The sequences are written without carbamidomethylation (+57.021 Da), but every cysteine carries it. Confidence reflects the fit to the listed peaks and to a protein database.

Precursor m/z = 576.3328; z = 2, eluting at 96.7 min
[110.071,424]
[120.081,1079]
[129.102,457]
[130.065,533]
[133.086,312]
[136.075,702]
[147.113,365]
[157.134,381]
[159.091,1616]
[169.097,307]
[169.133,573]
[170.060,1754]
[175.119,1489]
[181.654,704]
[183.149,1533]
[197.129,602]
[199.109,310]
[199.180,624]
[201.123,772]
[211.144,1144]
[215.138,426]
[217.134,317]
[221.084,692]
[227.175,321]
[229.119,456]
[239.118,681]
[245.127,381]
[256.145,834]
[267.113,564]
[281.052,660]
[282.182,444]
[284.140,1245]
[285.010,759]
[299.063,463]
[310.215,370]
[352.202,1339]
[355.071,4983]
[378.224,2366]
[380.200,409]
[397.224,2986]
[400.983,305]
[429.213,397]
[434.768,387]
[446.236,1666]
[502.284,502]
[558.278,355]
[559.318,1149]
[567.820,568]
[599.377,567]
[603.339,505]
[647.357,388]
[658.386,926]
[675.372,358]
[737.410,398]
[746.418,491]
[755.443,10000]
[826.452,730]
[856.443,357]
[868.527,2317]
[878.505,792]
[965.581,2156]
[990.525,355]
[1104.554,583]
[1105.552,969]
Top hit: WPLPVLPSSR
Conf.: 0.99
Modifications: none | Formula: C55H86N14O13 | Error: +1.0 ppm | Cleavages seen: 7 of 9 | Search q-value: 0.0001 | Taxon: Mycobacterium tuberculosis | Order not fixed by the main ion series: P7-S9
Assigned peaks:
755.443,y7
397.224,b3
378.224,y7^2
868.527,y8
965.581,y9
446.236,y4
159.091,imm. W
183.149,int PL-28
175.119,y1
284.140,b2
559.318,y5
211.144,int PL
658.386,y6
256.145,a2
197.129,int PV
169.133,int PV-28
567.820,prec-17^2
429.213,y4-17
434.768,y8^2
245.127,y2-17
310.215,int LPV

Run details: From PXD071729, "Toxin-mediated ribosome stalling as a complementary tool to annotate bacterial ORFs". Sampled organism(s): Mycobacterium tuberculosis H37Rv. The proteins were cleaved with trypsin. Instrument | Orbitrap Eclipse.